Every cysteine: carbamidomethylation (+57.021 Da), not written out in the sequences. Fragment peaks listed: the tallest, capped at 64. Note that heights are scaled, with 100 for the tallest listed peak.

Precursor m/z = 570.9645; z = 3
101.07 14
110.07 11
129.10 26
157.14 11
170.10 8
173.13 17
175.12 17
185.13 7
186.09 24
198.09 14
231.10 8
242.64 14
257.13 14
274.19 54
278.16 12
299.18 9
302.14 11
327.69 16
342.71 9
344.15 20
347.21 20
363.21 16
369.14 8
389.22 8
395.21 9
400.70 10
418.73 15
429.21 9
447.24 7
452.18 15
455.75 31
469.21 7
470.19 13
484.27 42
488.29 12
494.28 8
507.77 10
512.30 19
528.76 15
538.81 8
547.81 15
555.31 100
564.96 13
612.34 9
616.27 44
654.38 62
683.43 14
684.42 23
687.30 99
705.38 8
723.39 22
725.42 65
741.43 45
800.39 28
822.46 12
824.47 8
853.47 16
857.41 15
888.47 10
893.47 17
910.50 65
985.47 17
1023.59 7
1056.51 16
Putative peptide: [-17.0265]-QSSTTEAIGQAVAHTAR
Match confidence: fairly confident
Close rivals: none
Modified residues: cyclisation to pyroglutamate on the N-terminus | Chemical formula: C70H115N23O27 | Calculated mass: 1709.8333 Da | Precursor error: +22.4 ppm | Intensity explained: 54% | Bonds covered: 11 of 16 | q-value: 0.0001 | From protein: Pyruvate kinase (pyk, A0A1D2LXA8) | Observed mass: 1709.872 Da | Order not shown by the fragments: Q1-T5, T15-A16
Fragment ions:
mz,ion
555.31,y5+
725.42,y7+
910.50,y9+
654.38,y6+
484.27,y4+
455.75,y9++
186.09,int. GQ
347.21,y3+
512.30,y10++
175.12,y1+
893.47,y9-NH3+
327.69,y6++
853.47,y8+
363.21,y7++
418.73,y8-NH3++
547.81,y11++
242.64,y4++
101.07,immonium Q
257.13,int. GQA
470.19,b5-H2O+
564.96,prec-H2O+++
278.16,y5++
302.14,int. TEA
110.07,immonium H
157.14,int. AI-CO
612.34,y12++
299.18,int. IGQ
369.14,b4-H2O+
538.81,y11-H2O++
231.10,int. TE
447.24,y9-NH3++
1023.59,y10+
185.13,int. AI
Probably mixed in: TVGHVTQVM[+15.9949]GPVVDVR/3 at m/z 570.65, with y2+ 274.19, y3+ 389.22, b4+ 395.21, y4+ 488.29, b5+ 494.28, y6+ 684.42, b7+ 723.39, y7+ 741.43, b8+ 822.46, y8+ 888.47

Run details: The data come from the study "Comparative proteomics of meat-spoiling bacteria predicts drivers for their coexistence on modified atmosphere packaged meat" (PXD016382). Experimental condition: material: bacterial cells; medium: meat simulation medium; time: exponential growth phase. Digestion protease: trypsin. MS/MS on Q Exactive HF-X, fragmentation by HCD.